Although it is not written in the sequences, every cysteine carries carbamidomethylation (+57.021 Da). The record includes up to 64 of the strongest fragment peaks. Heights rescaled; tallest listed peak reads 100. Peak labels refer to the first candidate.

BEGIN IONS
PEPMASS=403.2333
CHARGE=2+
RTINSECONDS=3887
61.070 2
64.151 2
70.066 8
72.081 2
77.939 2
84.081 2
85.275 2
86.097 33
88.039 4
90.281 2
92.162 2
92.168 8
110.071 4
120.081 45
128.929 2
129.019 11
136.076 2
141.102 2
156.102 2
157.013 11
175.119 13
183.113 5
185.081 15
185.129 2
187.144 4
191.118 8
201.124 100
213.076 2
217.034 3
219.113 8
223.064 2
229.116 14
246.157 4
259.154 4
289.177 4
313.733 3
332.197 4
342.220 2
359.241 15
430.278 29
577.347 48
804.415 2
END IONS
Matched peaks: 175.12: y1 +R; 246.16: y2 +A; 359.24: y3 +L; 430.28: y4 +A; 577.35: y5 +F; 289.18: y5^2+; 229.12: b2 +DL; 88.04: a1; 201.12: a2; 185.13: int(AL); 191.12: int(FA-CO); 219.11: int(FA); 332.20: int(LFA); 86.10: L/I immonium; 120.08: F immonium
Candidate sequences:
1. DLFALAR	confident
Chemical formula: C37H60N10O10 | Monoisotopic mass: 804.4494 Da | Mass error: +3.3 ppm | Explained intensity: 76% | Cleavages seen: 5 of 6 | Source protein: Mitochondrial inner membrane m-AAA protease component AFG3L2 (Afg3l2, Q8JZQ2) | Residues: 390-396 | Neutral mass: 804.452 Da | Stretches of unproven order: D1-L2

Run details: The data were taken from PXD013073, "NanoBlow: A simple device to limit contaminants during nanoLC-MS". The analysed material came from Mus musculus. Whole mouse brain lysed in SDC, reduced/alkylated, trypsin digested, HLB-SPE cleanup; Easy-nLC 1000 with 7 cm C18-AQ column, 12 or 120 min gradients, Q Exactive positive mode, top-15 DDA HCD. Experimental condition: material: brain tryptic digest; dose: 100 ng peptide injected. The digesting enzyme was trypsin. Precursors were fragmented using HCD; instrument: Q Exactive.